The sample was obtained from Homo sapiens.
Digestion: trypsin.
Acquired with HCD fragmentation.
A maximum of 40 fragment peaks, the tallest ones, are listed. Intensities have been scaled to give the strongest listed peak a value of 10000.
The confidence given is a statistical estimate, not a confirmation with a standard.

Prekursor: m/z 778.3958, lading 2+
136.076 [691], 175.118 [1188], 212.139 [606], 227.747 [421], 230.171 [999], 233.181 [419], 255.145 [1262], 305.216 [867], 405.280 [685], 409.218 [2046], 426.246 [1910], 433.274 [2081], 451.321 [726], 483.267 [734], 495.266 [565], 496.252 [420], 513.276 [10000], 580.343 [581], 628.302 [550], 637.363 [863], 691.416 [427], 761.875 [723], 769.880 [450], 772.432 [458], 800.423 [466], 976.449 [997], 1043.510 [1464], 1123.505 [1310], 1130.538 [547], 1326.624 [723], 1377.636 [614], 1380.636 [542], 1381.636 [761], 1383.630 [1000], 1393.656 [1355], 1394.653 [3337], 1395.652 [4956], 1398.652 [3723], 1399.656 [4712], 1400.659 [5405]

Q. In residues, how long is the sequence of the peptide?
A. 11 residues in total.

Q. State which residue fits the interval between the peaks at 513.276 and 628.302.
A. The distance between the peaks is 115.026, which fits the residue mass of aspartate (D), 115.027.

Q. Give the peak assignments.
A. 513.28 is y5, 433.27 is b1, 409.22 is y4-NH3, 426.25 is y4, 1043.51 is b6, 1123.51 is y10, 255.15 is y2-NH3, 175.12 is y1, 976.45 is y9, 305.22 is tag ion, 637.36 is b3, 136.08 is Y immonium, 405.28 is a1, 580.34 is b2, 495.27 is y5-H2O, 628.30 is y6, 1130.54 is b7, 800.42 is b4, 772.43 is a4, 769.88 is p-NH3++, 496.25 is y5-NH3

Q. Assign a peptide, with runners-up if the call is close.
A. [+304.2071]-QFGYQDSPGPR, 0.99